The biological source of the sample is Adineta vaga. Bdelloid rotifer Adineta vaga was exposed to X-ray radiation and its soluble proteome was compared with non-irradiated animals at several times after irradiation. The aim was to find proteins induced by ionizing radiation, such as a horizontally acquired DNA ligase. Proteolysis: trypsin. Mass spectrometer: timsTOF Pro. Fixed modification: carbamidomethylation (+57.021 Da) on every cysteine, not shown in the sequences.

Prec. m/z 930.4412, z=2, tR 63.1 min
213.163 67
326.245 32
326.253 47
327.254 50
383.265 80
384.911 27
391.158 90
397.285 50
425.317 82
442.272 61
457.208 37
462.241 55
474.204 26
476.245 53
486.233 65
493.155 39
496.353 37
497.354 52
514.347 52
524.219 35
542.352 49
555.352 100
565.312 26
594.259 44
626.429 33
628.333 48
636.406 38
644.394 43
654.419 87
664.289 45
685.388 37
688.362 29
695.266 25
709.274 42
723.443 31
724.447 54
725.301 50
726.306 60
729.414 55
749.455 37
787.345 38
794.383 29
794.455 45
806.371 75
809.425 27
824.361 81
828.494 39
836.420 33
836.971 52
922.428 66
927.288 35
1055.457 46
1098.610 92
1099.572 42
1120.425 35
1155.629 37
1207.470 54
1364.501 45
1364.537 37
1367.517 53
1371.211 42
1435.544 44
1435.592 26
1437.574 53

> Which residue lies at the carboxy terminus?
Lysine (K).

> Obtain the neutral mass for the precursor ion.
The value is 1858.868 Da, the product of (m/z − 1.00728) and 2.

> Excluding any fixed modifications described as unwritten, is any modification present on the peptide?
No reportable modification.

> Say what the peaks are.
- y5, 594.26
- y6, 725.30
- y12, 1364.54
- y13, 1435.54
- y15(2+), 824.36
- b2, 213.16
- b3, 326.25
- b4, 425.32
- b5, 496.35
- b7, 654.42
- b9, 828.49
- y13-H2O(2+), 709.27
- b7-H2O, 636.41
- b8-H2O, 723.44
- a7, 626.43
- VIVA internal, 383.27

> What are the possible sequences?
LVIVAGTSSCFMACSEK 0.99

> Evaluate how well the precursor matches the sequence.
Theoretical m/z = 930.4386, thus error = +2.8 ppm.

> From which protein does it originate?
FGGY carbohydrate kinase domain-containing protein (JYZ213_LOCUS13660, A0A814DMQ8, Adineta steineri), residues 683 to 699; the same sequence is also encoded elsewhere (other genes: 6).

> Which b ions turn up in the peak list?
b2, b3, b4, b5, b7 and b9.

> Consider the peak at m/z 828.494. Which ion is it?
The signal at m/z 828.494 corresponds to b9, namely the first 9 residues (LVIVAGTSS), charge 1+.